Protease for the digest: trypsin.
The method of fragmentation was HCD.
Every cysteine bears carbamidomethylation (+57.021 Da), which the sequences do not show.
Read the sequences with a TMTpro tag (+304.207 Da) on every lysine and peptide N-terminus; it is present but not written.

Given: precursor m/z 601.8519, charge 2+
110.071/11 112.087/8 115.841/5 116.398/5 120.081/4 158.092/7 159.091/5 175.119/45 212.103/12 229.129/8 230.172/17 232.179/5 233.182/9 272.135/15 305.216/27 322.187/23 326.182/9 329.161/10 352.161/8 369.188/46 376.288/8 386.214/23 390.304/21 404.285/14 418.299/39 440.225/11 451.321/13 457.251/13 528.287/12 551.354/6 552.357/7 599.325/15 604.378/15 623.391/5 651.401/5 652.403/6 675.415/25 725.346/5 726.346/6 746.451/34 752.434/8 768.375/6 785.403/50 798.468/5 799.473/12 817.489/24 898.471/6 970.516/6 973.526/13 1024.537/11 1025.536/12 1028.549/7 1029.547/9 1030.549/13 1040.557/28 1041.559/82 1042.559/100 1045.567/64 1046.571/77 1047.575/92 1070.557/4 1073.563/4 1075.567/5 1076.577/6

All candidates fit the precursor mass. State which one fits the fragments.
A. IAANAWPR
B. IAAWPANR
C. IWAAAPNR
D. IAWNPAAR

(C)
Series b and y, matched ions: 3 for A, 6 for B, 12 for C and 5 for D.

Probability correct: 99%
Peak assignments:
785.403: y7
369.188: y3-NH3
175.119: y1
418.299: b1
746.451: b4
305.216: tag ion
675.415: b3
817.489: b5
386.214: y3
390.304: a1
599.325: y6
604.378: b2
272.135: y2-NH3
457.251: y4
799.473: b5-H2O
528.287: y5
440.225: y4-NH3
329.161: internal-WAA
112.087: imm. R-NH3
229.129: y4++
158.092: y1-NH3
768.375: y7-NH3
159.091: imm. W